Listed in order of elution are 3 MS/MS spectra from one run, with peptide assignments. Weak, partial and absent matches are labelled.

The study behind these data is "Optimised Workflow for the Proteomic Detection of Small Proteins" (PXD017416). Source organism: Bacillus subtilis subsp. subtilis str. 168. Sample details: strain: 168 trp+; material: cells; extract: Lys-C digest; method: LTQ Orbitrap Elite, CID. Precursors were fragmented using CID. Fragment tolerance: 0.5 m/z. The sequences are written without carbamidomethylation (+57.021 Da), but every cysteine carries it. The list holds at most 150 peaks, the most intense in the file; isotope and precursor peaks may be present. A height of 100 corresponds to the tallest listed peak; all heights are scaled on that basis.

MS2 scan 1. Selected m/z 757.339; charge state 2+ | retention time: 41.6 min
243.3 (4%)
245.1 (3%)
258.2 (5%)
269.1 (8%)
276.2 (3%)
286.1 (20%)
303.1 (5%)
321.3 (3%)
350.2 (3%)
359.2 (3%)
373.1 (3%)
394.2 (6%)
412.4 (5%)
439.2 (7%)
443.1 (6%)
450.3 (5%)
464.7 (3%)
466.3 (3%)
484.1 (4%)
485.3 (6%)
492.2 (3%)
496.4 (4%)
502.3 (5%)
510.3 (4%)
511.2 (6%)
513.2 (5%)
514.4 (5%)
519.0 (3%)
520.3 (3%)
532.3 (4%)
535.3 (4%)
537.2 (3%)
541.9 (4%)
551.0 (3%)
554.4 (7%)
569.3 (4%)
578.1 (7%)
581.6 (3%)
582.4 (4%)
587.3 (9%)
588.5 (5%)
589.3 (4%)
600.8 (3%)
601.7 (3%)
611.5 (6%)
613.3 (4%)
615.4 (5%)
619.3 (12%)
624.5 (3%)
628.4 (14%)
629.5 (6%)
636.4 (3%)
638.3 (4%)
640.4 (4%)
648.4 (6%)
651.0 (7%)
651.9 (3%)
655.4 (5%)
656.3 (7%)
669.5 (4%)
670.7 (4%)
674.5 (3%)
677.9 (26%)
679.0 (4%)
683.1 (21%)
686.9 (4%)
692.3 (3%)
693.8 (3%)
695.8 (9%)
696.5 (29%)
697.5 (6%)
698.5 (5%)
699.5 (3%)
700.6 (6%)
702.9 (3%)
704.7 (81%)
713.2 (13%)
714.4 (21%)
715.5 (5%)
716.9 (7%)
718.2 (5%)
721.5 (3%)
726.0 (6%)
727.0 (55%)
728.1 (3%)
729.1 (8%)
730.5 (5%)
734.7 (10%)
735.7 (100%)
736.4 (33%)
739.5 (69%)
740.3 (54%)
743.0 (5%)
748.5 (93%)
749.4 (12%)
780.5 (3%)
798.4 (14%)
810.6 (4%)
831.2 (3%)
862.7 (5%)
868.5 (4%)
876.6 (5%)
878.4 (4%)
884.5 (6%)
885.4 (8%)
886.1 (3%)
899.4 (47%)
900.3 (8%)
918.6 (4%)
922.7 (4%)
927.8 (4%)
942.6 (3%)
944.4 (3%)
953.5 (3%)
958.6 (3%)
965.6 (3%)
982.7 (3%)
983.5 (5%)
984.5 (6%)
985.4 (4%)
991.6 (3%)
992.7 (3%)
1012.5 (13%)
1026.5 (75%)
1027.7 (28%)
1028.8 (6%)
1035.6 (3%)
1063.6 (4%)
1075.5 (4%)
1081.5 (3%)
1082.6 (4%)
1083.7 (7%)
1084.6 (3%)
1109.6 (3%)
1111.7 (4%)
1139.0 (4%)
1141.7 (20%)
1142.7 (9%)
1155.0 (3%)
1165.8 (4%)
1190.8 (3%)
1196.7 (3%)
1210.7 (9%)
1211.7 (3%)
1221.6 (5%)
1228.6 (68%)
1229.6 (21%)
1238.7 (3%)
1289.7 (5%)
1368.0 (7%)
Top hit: (+43.01)-NKSELTDEDYEK (0.50) / NK(+43.01)SELTDEDYEK (0.30) / something unlisted (0.20)
Too few site-determining ions to place the modification firmly.
Ion assignments, taking the likeliest candidate:
m/z 276.2: y2
m/z 439.2: y3
m/z 554.4: y4
m/z 683.1: y5
m/z 798.4: y6
m/z 899.4: y7
m/z 1012.5: y8
m/z 1141.7: y9
m/z 1228.6: y10
m/z 286.1: b2
m/z 502.3: b4
m/z 615.4: b5
m/z 1075.5: b9
m/z 1238.7: b10
m/z 485.3: b4-17
m/z 1221.6: b10-17
m/z 587.3: a5
m/z 748.5: precursor-18^2
m/z 900.3: y7+i
m/z 1142.7: y9+i
m/z 1229.6: y10+i

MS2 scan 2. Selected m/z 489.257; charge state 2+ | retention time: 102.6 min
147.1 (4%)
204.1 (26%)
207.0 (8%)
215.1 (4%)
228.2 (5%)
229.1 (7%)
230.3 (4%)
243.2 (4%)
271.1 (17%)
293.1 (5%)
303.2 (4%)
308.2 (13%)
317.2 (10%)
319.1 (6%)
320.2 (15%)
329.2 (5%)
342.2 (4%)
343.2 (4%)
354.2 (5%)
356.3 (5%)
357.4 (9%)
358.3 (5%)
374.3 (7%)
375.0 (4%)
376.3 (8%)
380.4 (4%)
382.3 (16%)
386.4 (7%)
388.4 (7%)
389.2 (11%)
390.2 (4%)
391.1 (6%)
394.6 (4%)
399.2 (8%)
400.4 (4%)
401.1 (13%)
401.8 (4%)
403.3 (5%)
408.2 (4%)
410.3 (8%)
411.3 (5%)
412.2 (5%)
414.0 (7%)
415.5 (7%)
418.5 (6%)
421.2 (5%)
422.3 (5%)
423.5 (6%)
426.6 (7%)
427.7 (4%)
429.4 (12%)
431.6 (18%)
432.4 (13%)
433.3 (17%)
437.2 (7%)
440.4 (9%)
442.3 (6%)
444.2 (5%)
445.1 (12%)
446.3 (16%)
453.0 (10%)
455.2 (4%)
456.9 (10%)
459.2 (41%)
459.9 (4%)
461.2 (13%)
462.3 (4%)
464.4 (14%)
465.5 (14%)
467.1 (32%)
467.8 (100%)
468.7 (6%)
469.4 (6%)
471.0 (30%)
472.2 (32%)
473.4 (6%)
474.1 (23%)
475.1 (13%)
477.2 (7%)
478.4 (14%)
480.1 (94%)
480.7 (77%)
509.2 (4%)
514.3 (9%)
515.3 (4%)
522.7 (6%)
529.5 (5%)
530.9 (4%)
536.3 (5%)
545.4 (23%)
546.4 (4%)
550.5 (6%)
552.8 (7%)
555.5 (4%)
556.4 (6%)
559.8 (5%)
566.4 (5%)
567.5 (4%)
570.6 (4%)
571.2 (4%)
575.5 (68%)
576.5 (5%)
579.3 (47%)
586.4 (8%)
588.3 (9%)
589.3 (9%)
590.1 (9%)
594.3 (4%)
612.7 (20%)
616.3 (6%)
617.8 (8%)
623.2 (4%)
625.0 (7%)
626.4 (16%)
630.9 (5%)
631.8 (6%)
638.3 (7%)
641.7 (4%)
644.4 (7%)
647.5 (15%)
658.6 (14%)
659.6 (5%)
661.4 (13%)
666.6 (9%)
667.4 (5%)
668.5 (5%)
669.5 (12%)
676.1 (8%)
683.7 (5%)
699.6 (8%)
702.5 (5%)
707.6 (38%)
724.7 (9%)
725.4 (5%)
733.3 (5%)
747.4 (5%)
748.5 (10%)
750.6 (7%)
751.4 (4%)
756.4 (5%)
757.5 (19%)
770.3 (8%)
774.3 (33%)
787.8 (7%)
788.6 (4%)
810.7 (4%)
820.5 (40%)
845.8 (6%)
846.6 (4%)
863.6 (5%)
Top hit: (+43.01)-NLQDFIGK (0.80) / something unlisted (0.20)
Ion assignments:
m/z 147.1: y1
m/z 204.1: y2
m/z 317.2: y3
m/z 464.4: y4
m/z 579.3: y5
m/z 707.6: y6
m/z 820.5: y7
m/z 271.1: b2
m/z 399.2: b3
m/z 514.3: b4
m/z 661.4: b5
m/z 774.3: b6
m/z 382.3: b3-17
m/z 756.4: b6-18
m/z 243.2: a2
m/z 480.1: precursor-18^2
m/z 515.3: b4+i

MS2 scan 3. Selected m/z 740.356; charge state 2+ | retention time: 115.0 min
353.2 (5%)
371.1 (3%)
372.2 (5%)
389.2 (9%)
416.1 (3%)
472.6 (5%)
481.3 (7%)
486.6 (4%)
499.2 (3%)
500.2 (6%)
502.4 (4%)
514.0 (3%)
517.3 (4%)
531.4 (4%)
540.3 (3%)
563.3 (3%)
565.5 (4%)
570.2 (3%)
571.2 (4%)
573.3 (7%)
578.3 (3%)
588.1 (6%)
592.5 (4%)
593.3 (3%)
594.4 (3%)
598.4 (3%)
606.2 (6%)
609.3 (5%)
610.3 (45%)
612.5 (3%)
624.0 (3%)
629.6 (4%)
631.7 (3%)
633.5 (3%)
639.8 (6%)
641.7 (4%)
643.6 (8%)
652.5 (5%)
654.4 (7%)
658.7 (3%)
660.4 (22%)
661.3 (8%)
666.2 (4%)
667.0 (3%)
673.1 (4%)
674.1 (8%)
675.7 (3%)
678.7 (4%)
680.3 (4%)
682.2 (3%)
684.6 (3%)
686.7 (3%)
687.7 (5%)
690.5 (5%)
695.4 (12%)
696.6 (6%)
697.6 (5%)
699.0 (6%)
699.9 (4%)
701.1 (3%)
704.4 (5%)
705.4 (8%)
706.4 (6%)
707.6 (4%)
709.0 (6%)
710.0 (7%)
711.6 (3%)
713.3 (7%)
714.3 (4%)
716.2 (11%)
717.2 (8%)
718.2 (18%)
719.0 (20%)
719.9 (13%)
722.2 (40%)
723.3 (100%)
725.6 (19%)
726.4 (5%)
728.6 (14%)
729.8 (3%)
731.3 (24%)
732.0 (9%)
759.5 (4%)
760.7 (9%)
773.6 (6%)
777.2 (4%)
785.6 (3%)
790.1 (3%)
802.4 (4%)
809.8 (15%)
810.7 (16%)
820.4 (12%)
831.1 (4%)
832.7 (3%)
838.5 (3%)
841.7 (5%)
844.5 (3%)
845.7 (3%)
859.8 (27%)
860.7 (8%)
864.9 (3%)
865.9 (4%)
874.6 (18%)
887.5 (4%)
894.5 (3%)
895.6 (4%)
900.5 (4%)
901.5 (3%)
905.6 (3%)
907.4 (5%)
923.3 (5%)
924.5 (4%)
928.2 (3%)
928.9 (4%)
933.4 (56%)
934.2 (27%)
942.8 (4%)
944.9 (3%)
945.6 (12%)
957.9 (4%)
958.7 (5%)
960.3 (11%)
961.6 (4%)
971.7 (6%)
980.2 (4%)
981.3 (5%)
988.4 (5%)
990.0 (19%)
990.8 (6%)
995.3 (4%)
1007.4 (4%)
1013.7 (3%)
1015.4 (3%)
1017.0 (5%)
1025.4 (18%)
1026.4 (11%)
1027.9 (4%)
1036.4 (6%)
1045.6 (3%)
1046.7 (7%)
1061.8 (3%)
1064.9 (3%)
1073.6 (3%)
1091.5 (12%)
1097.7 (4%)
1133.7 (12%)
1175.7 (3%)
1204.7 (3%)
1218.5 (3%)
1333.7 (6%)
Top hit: (+43.01)-DGMSTADVSAILEK (0.70) / something unlisted (0.30)
Ion assignments:
m/z 502.4: y4
m/z 660.4: y6
m/z 874.6: y8
m/z 945.6: y9
m/z 1046.7: y10
m/z 1133.7: y11
m/z 820.4: b8
m/z 907.4: b9
m/z 1091.5: b11
m/z 1204.7: b12
m/z 1333.7: b13
m/z 517.3: b5-18
m/z 802.4: b8-18
m/z 578.3: a6
m/z 731.3: precursor-18^2
m/z 661.3: y6+i